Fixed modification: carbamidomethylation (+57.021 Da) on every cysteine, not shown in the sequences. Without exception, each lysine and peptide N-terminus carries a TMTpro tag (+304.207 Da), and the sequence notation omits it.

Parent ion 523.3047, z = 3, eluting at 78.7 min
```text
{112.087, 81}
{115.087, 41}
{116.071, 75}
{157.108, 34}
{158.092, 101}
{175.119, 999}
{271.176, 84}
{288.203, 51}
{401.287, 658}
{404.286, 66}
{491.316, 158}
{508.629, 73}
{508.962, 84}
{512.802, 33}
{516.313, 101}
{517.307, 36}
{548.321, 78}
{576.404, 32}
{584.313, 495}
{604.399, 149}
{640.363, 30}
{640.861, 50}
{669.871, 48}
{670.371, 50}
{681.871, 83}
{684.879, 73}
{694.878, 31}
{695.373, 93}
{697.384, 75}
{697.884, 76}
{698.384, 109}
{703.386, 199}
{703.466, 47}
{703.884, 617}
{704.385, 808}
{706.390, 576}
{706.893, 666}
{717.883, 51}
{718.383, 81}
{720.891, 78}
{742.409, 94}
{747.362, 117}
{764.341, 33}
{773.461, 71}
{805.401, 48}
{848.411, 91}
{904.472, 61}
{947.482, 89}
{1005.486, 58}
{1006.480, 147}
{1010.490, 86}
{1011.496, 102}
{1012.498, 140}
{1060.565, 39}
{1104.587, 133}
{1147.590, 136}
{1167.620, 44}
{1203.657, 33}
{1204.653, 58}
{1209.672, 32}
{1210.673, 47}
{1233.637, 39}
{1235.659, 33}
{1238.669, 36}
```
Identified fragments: 175.119 is y1, 288.203 is y2, 401.287 is y3, 516.313 is y4, 404.286 is b1, 491.316 is b2, 604.399 is b3, 703.466 is b4, 1167.620 is b8, 157.108 is y1-H2O, 158.092 is y1-NH3, 271.176 is y2-NH3, 747.362 is y6-NH3, 848.411 is y7-NH3, 947.482 is y8-NH3, 1060.565 is y9-NH3, 1147.590 is y10-NH3, 576.404 is a3, 517.307 is parent-H2O^3, 112.087 is imm. R-NH3
Shortlist:
  VSIVTPEDILR with a sodium ion in place of a proton (+21.982 Da) (unlocalised) - 0.90
Protein: Ubiquitin carboxyl-terminal hydrolase 14 (USP14, P54578)
Location: 455-465
Organism: Homo sapiens
Observed mass: 1566.892 Da

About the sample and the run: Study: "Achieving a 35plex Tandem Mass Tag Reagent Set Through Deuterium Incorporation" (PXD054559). The sample material stems from Homo sapiens. The sample: material: cells. The proteins underwent trypsin digestion. The technique used to fragment the peptides was HCD.